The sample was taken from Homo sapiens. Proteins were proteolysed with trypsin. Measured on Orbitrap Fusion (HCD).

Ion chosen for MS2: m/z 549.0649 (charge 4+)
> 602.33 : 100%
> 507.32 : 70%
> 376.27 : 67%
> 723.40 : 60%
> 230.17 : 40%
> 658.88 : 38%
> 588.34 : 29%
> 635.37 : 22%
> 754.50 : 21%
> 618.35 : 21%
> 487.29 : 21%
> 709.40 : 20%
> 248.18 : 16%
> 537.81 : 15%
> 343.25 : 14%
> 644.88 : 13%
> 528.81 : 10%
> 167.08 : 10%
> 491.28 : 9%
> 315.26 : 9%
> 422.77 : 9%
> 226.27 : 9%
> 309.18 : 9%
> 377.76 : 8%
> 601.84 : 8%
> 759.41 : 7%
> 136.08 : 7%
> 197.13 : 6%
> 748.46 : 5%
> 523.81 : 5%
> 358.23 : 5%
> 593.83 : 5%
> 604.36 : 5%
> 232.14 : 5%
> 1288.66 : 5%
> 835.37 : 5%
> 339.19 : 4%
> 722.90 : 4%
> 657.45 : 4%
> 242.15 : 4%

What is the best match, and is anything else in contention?
[TMT6plex]-QEK[TMT6plex]ETELELQMK[TMT6plex] - 99%

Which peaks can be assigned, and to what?
602.33 is b6(2+), 507.32 is y2, 376.27 is y1, 723.40 is b8(2+), 230.17 is intact tag, 658.88 is b7(2+), 635.37 is y3, 618.35 is y3-NH3, 487.29 is b4(2+), 537.81 is b5(2+), 528.81 is b5-H2O(2+), 422.77 is b3(2+), 601.84 is y8-H2O(2+), 748.46 is y4, 358.23 is b1, 242.15 is int LQ

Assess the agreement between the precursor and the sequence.
Calculation gives m/z 549.0656, hence an error of -1.2 ppm.

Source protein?
WD repeat-containing protein 75 (WDR75, Q8IWA0), residues 409 to 420.

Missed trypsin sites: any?
1, after K3.

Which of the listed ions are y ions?
y1, y2, y3 and y4.